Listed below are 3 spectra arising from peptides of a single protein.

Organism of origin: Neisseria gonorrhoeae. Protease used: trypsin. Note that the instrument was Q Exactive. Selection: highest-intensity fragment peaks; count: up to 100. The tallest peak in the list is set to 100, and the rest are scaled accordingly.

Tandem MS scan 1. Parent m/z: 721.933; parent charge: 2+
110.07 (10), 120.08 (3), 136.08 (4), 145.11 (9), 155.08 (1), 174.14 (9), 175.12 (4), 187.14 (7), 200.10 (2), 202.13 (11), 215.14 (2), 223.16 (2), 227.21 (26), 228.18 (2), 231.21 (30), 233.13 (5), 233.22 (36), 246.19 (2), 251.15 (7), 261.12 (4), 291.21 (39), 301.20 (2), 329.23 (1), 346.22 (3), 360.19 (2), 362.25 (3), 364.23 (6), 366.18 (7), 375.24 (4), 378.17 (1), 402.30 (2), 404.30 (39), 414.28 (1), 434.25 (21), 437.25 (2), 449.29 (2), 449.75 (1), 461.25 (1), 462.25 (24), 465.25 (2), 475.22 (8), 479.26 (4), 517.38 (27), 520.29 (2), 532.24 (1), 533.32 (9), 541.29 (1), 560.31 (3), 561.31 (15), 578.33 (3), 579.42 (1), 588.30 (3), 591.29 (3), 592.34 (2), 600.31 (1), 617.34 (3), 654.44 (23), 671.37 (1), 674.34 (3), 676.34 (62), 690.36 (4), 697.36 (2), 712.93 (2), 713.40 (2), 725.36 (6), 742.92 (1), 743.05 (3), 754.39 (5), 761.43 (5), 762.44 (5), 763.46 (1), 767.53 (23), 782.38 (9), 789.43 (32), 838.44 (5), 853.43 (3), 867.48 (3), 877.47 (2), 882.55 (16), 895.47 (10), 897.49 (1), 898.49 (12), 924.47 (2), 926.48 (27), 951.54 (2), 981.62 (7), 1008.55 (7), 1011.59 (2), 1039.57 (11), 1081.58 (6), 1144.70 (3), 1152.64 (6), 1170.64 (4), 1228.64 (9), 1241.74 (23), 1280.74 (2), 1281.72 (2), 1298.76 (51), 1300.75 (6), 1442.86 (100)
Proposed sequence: [+144.1021]-GPYVDLHLLK[+144.1021]
Estimated probability: 99%
Peak assignments:
m/z 110.07: imm. H
m/z 136.08: imm. Y
m/z 145.11: tag ion
m/z 174.14: a1
m/z 202.13: b1
m/z 223.16: int LH-28
m/z 233.13: int PY-28
m/z 251.15: int LH
m/z 261.12: int PY
m/z 291.21: y1
m/z 360.19: int PYV
m/z 364.23: int LHL
m/z 366.18: int DLH
m/z 378.17: int YVD
m/z 404.30: y2
m/z 434.25: a3
m/z 462.25: b3
m/z 475.22: int PYVD
m/z 479.26: int DLHL
m/z 517.38: y3
m/z 520.29: b8(2+)
m/z 533.32: a4
m/z 561.31: b4
m/z 588.30: int PYVDL
m/z 654.44: y4
m/z 676.34: b5
m/z 712.93: p-18(2+)
m/z 725.36: int PYVDLH
m/z 761.43: a6
m/z 767.53: y5
m/z 789.43: b6
m/z 882.55: y6
m/z 898.49: a7
m/z 926.48: b7
m/z 981.62: y7
m/z 1039.57: b8
m/z 1152.64: b9
m/z 1241.74: y9
m/z 1442.86: p

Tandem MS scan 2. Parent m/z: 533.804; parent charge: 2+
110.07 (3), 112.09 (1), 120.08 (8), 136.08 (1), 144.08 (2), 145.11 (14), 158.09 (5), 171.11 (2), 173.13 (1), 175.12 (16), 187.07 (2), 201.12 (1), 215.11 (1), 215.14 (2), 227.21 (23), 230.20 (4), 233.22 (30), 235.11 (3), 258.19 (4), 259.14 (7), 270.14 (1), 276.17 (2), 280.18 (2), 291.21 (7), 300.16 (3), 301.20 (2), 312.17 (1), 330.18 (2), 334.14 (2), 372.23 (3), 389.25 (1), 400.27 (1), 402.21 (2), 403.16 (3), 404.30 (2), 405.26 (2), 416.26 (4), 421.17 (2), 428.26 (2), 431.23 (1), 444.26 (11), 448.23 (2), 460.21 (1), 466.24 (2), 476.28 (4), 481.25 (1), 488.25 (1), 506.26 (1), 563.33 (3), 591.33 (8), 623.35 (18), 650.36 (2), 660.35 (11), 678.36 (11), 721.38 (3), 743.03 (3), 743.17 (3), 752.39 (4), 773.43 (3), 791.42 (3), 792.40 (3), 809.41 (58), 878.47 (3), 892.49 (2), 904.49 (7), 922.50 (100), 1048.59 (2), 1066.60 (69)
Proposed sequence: [+144.1021]-LGEFSLTR
Estimated probability: 99%
Peak assignments:
m/z 112.09: imm. R-17
m/z 120.08: imm. F
m/z 145.11: tag ion
m/z 158.09: y1-17
m/z 175.12: y1
m/z 230.20: a1
m/z 258.19: b1
m/z 259.14: y2-17
m/z 276.17: y2
m/z 334.14: int GEF
m/z 372.23: y3-17
m/z 389.25: y3
m/z 416.26: a3
m/z 421.17: int GEFS
m/z 444.26: b3
m/z 476.28: y4
m/z 563.33: a4
m/z 591.33: b4
m/z 623.35: y5
m/z 650.36: a5
m/z 660.35: b5-18
m/z 678.36: b5
m/z 752.39: y6
m/z 773.43: b6-18
m/z 809.41: y7
m/z 892.49: b7
m/z 1066.60: p

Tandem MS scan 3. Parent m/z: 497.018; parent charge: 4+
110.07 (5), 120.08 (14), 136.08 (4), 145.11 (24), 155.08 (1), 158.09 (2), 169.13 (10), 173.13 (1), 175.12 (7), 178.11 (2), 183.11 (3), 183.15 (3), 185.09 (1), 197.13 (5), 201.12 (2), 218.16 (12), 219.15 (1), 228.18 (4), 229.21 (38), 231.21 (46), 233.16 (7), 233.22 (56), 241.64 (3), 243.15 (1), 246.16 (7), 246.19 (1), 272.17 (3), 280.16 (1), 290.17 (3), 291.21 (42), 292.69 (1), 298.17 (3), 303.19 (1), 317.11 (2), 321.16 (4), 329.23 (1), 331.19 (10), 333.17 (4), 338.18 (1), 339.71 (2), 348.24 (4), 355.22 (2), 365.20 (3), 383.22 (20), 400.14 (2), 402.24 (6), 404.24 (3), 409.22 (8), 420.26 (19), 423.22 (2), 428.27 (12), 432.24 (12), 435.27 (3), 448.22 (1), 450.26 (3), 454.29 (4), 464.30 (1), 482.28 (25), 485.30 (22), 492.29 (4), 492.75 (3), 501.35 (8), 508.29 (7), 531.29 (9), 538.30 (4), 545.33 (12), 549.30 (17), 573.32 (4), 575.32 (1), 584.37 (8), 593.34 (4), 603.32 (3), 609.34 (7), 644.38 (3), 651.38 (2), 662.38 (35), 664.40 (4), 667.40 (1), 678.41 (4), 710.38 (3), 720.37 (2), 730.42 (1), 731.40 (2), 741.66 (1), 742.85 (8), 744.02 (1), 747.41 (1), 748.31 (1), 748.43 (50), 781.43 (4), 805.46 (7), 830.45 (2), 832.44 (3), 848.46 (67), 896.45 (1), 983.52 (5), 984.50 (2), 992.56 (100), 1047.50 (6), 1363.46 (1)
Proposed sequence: [+144.1021]-THVPVFISDNM[+15.9949]VGHK[+144.1021]
Estimated probability: 99%
Peak assignments:
m/z 110.07: imm. H
m/z 120.08: imm. F
m/z 145.11: tag ion
m/z 218.16: a1
m/z 241.64: b3(2+)
m/z 243.15: y3(2+)
m/z 246.16: b1
m/z 290.17: b4(2+)
m/z 291.21: y1
m/z 292.69: y4(2+)
m/z 317.11: int SDN
m/z 339.71: b5(2+)
m/z 355.22: a2
m/z 365.20: b2-18
m/z 383.22: b2
m/z 423.22: y6(2+)
m/z 428.27: y2
m/z 454.29: a3
m/z 482.28: b3
m/z 485.30: y3
m/z 584.37: y4
m/z 667.40: y5-64
m/z 678.41: b5
m/z 731.40: y5
m/z 1047.50: y8

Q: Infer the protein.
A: Small ribosomal subunit protein uS19 (rpsS, Q5F5T1).

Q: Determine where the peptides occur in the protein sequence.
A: GPYVDLHLLK (8-17), THVPVFISDNMVGHK (56-70), LGEFSLTR (71-78).

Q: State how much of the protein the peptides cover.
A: Of the 92 residues in the protein, the peptides cover 33, or 36%.